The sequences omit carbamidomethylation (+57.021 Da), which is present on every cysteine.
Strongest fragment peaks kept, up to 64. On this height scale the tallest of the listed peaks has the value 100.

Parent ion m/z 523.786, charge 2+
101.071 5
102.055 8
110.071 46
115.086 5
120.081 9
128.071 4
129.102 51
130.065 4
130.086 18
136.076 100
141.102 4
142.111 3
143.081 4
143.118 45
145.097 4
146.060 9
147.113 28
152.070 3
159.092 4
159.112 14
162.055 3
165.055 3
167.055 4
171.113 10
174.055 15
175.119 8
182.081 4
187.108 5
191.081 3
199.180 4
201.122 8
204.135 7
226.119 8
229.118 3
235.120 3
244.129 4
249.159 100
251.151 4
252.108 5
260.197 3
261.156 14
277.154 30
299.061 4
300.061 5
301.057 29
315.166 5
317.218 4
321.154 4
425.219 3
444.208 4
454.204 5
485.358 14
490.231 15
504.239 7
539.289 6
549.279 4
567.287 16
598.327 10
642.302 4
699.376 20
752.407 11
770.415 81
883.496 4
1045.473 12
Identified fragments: {"147.113": "y1 +K", "204.135": "y2 +G", "317.218": "y3 +L", "598.327": "y6 +GSH", "699.376": "y7 +T", "770.415": "y8 +A", "883.496": "y9 +I", "277.154": "b2 +YI", "129.102": "y1-H2O", "130.086": "y1-NH3", "187.108": "y2-NH3", "752.407": "y8-H2O", "249.159": "a2", "143.118": "int. LG-CO", "171.113": "int. LG", "251.151": "int. HL", "110.071": "immonium H", "136.076": "immonium Y"}
Call: YIATGSHLGK 0.99
Modifications: none
Molecular formula: C47H75N13O14
Explained intensity: 65%
Cleavages seen: 7 of 9
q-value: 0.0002
Protein match: Superkiller complex protein 8 (skic8, Q6P5M2)
Residues whose order the peaks leave open: G5-H7

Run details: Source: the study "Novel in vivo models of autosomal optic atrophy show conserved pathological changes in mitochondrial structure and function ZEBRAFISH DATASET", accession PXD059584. Sample source (organism): Danio rerio. Peptides were generated by digestion with trypsin. Tandem mass spectra were obtained on Q Exactive. Charge deconvolution was applied to those fragments whose charge was readable.